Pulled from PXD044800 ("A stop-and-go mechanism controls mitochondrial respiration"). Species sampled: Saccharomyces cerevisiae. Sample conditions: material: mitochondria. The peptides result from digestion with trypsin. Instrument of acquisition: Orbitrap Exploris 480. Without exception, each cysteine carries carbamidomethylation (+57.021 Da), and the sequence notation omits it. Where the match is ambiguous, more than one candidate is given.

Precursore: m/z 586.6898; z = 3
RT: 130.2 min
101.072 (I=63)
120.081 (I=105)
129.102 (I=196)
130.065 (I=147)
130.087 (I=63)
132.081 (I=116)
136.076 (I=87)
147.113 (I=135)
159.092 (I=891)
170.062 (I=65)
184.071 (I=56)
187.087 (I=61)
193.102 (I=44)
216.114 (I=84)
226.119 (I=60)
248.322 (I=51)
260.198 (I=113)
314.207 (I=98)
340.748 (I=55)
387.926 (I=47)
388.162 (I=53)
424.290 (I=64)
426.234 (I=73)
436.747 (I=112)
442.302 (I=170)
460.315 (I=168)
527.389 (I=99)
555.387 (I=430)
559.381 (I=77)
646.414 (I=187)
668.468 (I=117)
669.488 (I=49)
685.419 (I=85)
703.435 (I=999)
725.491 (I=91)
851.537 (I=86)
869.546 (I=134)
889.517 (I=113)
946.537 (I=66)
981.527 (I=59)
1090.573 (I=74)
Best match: KTLVILGSGWGSVSLLK 99%
Modifications: none | Chemical formula: C82H140N20O22 | Calculated mass: 1757.0451 Da | Precursor error: +1.4 ppm | Organism: Saccharomyces cerevisiae | Stretches of unproven order: K1-V4, S14-L15
Identified fragments:
* 703.435 = y7
* 159.092 = W immonium
* 555.387 = b5
* 129.102 = y1-H2O
* 646.414 = y6
* 442.302 = b4
* 460.315 = y4
* 147.113 = y1
* 869.546 = b9
* 668.468 = b6
* 260.198 = y2
* 889.517 = y8
* 436.747 = y8-NH3^2
* 527.389 = a5
* 314.207 = int TLV
* 725.491 = b7
* 851.537 = b9-H2O
* 685.419 = y7-H2O
* 559.381 = y5
* 946.537 = y9
* 424.290 = b4-H2O
* 130.087 = y1-NH3
* 388.162 = int GSGW